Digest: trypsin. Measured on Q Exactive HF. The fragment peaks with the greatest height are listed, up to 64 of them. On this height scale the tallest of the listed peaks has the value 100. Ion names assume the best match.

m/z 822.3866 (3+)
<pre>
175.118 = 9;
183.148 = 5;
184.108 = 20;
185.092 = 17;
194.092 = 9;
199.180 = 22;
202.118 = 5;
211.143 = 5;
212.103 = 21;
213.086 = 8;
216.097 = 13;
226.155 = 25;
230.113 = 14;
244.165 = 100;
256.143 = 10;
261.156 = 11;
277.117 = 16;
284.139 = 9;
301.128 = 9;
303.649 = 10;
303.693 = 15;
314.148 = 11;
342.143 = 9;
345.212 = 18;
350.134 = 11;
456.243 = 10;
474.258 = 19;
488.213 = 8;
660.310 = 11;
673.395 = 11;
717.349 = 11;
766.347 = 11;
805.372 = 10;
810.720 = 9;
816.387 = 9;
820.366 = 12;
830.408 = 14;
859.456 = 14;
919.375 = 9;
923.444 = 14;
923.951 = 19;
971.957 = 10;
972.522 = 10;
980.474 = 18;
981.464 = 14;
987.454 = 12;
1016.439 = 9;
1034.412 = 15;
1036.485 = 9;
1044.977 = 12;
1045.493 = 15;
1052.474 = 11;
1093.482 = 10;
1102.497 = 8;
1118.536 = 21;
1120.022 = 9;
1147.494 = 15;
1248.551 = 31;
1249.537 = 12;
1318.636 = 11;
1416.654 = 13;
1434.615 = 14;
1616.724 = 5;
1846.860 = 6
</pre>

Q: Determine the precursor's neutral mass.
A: First m/z − 1.00728, then × 3: 2464.138 Da.

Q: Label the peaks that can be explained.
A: 244.165 is y2+ +PK; 345.212 is y3+ +T; 474.258 is y4+ +E; 820.366 is y8+; 660.310 is y12++; 830.408 is y15++ +NLL; 923.444 is y16++ +W; 980.474 is y17++ +N; 1044.977 is y18++ +E; 1118.536 is y19++ +F; 230.113 is b2+ +QT; 226.155 is y2-H2O+; 456.243 is y4-H2O+; 971.957 is y17-NH3++; 1036.485 is y18-NH3++; 212.103 is b2-H2O+; 213.086 is b2-NH3+; 488.213 is b4-H2O+; 1016.439 is b8-NH3+; 987.454 is b17-H2O++; 1052.474 is b18-NH3++; 1102.497 is b19-H2O++; 202.118 is a2+; 816.387 is precursor-H2O+++; 277.117 is internal-FE; 301.128 is internal-NW; 923.951 is y16++ isotope

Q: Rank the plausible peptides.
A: QTFENWNLLIRDDGSSDETPK
Confidence: strong, 90%

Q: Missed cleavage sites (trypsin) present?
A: The peptide has 1, after R11.